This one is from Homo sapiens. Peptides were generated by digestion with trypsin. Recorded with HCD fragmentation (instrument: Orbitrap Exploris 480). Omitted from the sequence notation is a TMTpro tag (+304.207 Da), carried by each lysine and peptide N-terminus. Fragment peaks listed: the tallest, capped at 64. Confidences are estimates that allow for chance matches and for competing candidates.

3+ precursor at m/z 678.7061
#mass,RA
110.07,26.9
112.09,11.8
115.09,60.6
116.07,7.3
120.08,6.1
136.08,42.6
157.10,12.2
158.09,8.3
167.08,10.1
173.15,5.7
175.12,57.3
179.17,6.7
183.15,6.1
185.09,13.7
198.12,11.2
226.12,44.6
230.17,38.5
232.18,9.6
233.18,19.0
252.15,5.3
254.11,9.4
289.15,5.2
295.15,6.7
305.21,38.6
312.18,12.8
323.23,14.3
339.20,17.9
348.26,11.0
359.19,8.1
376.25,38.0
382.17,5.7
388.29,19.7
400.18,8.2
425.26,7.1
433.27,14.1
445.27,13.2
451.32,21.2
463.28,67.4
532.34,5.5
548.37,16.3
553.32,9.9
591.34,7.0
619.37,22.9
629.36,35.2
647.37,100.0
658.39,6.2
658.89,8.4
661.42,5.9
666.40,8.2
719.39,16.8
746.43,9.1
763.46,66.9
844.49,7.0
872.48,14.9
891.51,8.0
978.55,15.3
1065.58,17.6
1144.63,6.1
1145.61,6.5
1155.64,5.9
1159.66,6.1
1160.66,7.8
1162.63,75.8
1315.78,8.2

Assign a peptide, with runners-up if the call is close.
ASPSPQPSSQPLQIHR, 99%

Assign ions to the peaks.
175.12  y1
312.18  y2
425.26  y3
553.32  y4
666.40  y5
763.46  y6
891.51  y7
978.55  y8
1065.58  y9
1162.63  y10
376.25  b1
463.28  b2
647.37  b4
872.48  b6
158.09  y1-17
295.15  y2-17
746.43  y6-17
1144.63  y10-18
1145.61  y10-17
445.27  b2-18
629.36  b4-18
348.26  a1
532.34  a3
619.37  a4
844.49  a6
157.10  int. SP-28
167.08  int. SP-18
185.09  int. SP
198.12  int. PQ-28
226.12  int. PQ
339.20  int. QPL
400.18  int. QPSS
110.07  imm. H
112.09  imm. R-17
305.21  whole tag

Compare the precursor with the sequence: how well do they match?
The computed m/z is 678.7066; the error is therefore -0.7 ppm.

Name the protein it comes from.
Echinoderm microtubule-associated protein-like 4 (EML4, Q9HC35), residues 143 to 158.